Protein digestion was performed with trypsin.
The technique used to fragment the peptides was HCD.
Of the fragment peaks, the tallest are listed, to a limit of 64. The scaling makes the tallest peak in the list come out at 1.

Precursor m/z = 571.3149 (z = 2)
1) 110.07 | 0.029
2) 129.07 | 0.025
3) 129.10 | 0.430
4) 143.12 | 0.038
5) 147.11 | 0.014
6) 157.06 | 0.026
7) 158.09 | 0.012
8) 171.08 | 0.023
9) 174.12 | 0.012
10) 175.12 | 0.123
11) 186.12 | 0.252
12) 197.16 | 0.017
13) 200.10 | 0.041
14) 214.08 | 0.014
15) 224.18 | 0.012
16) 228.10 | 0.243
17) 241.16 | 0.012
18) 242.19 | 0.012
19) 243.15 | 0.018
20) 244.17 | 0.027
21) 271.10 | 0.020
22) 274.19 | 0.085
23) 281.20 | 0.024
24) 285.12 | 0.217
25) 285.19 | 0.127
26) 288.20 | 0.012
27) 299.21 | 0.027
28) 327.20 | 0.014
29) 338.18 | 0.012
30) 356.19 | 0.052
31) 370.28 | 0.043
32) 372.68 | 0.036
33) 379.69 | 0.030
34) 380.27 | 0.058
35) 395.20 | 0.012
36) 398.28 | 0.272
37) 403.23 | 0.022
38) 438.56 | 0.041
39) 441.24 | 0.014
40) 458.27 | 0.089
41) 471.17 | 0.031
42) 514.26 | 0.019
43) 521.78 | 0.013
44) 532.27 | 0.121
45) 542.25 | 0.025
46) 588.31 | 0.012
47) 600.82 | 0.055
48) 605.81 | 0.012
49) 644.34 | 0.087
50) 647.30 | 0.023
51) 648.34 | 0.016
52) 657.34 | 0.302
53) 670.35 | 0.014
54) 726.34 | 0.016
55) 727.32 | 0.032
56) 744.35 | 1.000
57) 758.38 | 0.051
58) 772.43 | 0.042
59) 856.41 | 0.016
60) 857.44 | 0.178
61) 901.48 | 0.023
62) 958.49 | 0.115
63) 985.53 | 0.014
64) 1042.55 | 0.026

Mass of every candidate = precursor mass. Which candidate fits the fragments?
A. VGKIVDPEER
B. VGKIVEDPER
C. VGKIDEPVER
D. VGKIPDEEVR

D, peptide VGKIPDEEVR.

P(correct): 99%
Peak assignments: 129.10 -> a2 | 158.09 -> y1-NH3 | 175.12 -> y1 | 186.12 -> internal GK | 242.19 -> internal KI | 274.19 -> y2 | 285.19 -> b3 | 299.21 -> internal GKI | 370.28 -> a4 | 372.68 -> y6++ | 380.27 -> b4-H2O | 398.28 -> b4 | 403.23 -> y3 | 471.17 -> internal PDEE | 514.26 -> y4-H2O | 521.78 -> y9++ | 532.27 -> y4 | 647.30 -> y5 | 726.34 -> y6-H2O | 727.32 -> y6-NH3 | 744.35 -> y6 | 857.44 -> y7 | 985.53 -> y8 | 1042.55 -> y9